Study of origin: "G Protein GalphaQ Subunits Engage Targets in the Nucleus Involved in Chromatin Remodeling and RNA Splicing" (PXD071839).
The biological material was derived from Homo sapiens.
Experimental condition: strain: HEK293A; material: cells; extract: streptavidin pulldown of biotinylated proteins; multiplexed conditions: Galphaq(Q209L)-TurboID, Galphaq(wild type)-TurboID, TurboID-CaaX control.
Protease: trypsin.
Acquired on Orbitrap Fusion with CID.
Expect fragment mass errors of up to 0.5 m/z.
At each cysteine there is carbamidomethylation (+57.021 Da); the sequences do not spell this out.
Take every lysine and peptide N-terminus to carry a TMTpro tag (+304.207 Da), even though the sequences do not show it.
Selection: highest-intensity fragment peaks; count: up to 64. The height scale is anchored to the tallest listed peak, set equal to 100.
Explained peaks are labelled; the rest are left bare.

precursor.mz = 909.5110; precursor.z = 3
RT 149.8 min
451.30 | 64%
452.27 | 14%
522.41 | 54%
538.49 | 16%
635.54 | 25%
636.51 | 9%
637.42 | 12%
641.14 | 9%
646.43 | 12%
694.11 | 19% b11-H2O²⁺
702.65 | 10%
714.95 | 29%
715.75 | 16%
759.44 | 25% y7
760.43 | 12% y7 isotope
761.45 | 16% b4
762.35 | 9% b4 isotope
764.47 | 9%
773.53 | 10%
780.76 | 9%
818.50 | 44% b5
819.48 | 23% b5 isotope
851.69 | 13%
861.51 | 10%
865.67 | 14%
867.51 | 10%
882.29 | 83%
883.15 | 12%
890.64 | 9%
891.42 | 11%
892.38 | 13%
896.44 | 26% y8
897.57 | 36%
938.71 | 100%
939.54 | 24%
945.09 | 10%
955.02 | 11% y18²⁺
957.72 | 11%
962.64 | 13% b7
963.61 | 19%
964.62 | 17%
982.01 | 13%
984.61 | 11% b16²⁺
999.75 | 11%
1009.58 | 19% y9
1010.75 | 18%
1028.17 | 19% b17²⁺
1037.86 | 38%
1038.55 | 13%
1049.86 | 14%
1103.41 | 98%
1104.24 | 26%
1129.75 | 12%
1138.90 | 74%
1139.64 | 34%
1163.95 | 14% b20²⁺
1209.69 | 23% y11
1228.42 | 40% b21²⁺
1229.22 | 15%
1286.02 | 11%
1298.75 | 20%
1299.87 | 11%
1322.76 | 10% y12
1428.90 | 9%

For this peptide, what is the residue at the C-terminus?
That is arginine (R).

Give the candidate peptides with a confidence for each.
TLLEGSGLESIISIIHSSLAEPR
ID confidence: 99%

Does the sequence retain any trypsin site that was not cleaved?
Missed cleavages: none.

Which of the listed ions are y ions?
y7, y8, y9, y11, y12 and y18.

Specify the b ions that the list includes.
b4, b5, b7, b16, b17, b20 and b21.

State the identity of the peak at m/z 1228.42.
The m/z 1228.42 peak is b21²⁺, meaning the first 21 residues (TLLEGSGLESIISIIHSSLAE), charge 2+.